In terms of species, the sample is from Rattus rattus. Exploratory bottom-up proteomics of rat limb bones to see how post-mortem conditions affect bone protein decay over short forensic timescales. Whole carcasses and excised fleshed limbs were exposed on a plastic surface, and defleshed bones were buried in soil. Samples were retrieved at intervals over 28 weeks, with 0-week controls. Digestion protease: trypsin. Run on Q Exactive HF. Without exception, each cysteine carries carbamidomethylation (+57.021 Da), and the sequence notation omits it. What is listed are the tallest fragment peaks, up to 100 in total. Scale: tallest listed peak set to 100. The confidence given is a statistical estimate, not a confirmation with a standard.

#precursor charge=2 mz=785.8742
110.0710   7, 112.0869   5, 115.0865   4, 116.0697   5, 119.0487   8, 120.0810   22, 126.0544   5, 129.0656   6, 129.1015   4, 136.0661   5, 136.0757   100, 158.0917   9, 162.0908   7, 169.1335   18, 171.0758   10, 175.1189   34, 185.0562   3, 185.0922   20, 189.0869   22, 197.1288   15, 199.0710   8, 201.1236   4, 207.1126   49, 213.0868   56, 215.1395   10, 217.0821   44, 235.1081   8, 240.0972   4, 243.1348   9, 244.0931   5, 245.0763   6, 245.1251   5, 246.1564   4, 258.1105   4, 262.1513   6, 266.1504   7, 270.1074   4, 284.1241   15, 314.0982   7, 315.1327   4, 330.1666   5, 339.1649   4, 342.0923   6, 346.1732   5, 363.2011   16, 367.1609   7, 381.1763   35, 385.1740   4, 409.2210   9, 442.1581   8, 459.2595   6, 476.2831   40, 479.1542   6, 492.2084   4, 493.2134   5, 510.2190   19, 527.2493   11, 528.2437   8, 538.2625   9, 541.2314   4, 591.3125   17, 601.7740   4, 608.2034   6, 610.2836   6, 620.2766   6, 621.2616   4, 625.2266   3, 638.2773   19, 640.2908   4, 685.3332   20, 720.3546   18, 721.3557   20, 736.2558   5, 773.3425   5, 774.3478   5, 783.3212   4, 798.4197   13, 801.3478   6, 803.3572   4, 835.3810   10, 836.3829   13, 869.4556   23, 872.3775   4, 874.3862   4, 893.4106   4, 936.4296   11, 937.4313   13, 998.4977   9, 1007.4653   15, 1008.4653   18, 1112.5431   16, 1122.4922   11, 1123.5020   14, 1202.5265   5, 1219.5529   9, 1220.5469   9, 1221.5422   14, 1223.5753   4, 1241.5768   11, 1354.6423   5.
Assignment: SELENEALFEYAR
Chance of being right: 99%
Modifications: none
Chemical formula: C69H103N17O25
Calculated monoisotopic mass: 1569.7311 Da
Precursor mass error: +1.7 ppm
Intensity explained: 32%
Backbone bonds with an ion: 11 of 12
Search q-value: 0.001
Order not shown by the fragments: S1-E2
Fragment annotation:
R-NH3 immonium 112.0869
F immonium 120.0810
Y immonium 136.0757
y1-NH3 158.0917
y1 175.1189
a2 189.0869
b2-H2O 199.0710
b2 217.0821
y2 246.1564
internal NEA 315.1327
b3 330.1666
y3 409.2210
y4 538.2625
y5 685.3332
b7 773.3425
y6 798.4197
y7 869.4556
y8 998.4977
y9 1112.5431
y10-H2O 1223.5753
y10 1241.5768